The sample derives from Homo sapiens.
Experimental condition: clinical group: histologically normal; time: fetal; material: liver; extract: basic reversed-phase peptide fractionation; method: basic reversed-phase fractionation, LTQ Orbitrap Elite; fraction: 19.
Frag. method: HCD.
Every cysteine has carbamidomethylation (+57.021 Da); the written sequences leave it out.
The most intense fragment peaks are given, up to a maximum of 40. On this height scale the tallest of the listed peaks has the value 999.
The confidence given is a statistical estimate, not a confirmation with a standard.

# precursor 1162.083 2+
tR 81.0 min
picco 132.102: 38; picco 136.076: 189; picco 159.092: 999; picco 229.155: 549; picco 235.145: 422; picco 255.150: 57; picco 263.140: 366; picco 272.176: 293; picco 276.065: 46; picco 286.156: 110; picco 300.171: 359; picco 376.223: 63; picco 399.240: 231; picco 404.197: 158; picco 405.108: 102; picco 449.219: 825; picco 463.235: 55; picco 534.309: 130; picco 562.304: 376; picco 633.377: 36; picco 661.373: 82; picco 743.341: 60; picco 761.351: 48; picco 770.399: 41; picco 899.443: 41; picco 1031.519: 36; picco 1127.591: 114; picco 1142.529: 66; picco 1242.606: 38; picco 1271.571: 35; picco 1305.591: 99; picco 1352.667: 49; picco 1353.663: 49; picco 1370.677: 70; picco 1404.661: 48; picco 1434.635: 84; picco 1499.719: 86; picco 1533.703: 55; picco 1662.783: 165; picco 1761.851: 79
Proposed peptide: YVWLVYEQDRPLKCDEPI (0.99)
Chemical formula: C107H159N25O31S
Monoisotopic mass: 2322.1355 Da
Intensity explained: 89%
Bonds covered: 12 of 17
Source protein: Phosphatidylethanolamine-binding protein 1 (PEBP1, P30086)
Observed mass: 2322.151 Da
Stretches of unproven order: Y1-V2, P11-L12, K13-E16
Fragment matches: 132.102 is y1; 229.155 is y2; 761.351 is y6; 1127.591 is y9; 1242.606 is y10; 1370.677 is y11; 1499.719 is y12; 1662.783 is y13; 1761.851 is y14; 263.140 is b2; 449.219 is b3; 562.304 is b4; 661.373 is b5; 1352.667 is b10; 743.341 is y6-18; 235.145 is a2; 534.309 is a4; 633.377 is a5; 272.176 is internal-WL-28; 276.065 is internal-CD; 286.156 is internal-VW; 300.171 is internal-WL; 376.223 is internal-LVY; 399.240 is internal-VWL; 405.108 is internal-CDE; 136.076 is Y immonium; 159.092 is W immonium; 1353.663 is b10+i